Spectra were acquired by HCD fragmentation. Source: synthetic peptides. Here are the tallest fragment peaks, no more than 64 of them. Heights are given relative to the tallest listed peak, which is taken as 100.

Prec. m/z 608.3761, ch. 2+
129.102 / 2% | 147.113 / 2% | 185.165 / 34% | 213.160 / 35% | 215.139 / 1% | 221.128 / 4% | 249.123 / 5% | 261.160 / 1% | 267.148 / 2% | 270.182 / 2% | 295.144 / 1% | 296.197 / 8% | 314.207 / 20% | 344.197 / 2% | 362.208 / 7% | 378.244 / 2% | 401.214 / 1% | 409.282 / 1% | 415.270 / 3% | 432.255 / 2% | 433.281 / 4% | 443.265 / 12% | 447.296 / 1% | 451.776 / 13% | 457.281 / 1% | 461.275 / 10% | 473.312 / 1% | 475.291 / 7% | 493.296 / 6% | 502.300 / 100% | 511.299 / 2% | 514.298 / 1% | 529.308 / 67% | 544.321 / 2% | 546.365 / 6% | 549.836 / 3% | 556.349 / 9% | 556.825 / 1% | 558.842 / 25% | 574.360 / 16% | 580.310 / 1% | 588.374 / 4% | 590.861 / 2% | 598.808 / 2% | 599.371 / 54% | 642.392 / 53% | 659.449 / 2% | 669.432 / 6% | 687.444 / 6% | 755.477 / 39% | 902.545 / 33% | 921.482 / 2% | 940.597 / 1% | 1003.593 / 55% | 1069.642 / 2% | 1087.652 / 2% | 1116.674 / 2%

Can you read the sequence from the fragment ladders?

Precursor m/z 608.3761 at 2+ works out to 1214.738 Da neutral mass.

The y ladder begins at 19.018 (water plus a proton) and is read from the C-terminus:
y1 147.113: +128.095 = K
y3 432.255: +285.142 = perhaps E + R, or V + W (order unknown)
y4 529.308: +97.053 = P
y5 642.392: +113.084 = L/I
y6 755.477: +113.085 = L/I
y7 902.545: +147.068 = F
y8 1003.593: +101.048 = T
y9 1116.674: +113.081 = L/I
From the last y ion up to MH+: 99.07 = V

The b ions, taken from the N-terminus, build up from a proton (1.007):
b2 213.160: +212.153 = perhaps L/I + V (order unknown)
b3 314.207: +101.047 = T
b4 461.275: +147.068 = F
b5 574.360: +113.085 = L/I
b6 687.444: +113.084 = L/I
b8 940.597: +253.153 = perhaps P + R (order unknown)
b9 1069.642: +129.045 = E
The whole peptide (MH+ - H2O) lies 128.09 above the last b ion, matching K

Across the two ladders, b 940.597 to the complement of y 432.255: 156.10 = R

It matches VLTFLLPREK, which is 1214.739 Da by calculation. The masses do not tell L from I, so that choice is not read from the ladders.

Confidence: almost certain, 99%
Marked peaks:
502.30	y8^2
529.31	y4
1003.59	y8
599.37	p-H2O^2
642.39	y5
755.48	y6
213.16	b2
185.17	a2
902.55	y7
558.84	y9^2
314.21	b3
574.36	b5
451.78	y7^2
443.27	b4-H2O
461.28	b4
556.35	b5-H2O
296.20	b3-H2O
362.21	LTF internal
475.29	LTFL internal
687.44	b6
669.43	b6-H2O
493.30	y8-H2O^2
546.37	a5
249.12	TF internal
433.28	a4
221.13	TF-CO internal
549.84	y9-H2O^2
147.11	y1
1069.64	b9
129.10	y1-H2O
432.26	y3
659.45	a6
1116.67	y9
378.24	y6^2
511.30	y4-H2O
344.20	LTF-H2O internal
215.14	LT internal
261.16	FL internal
940.60	b8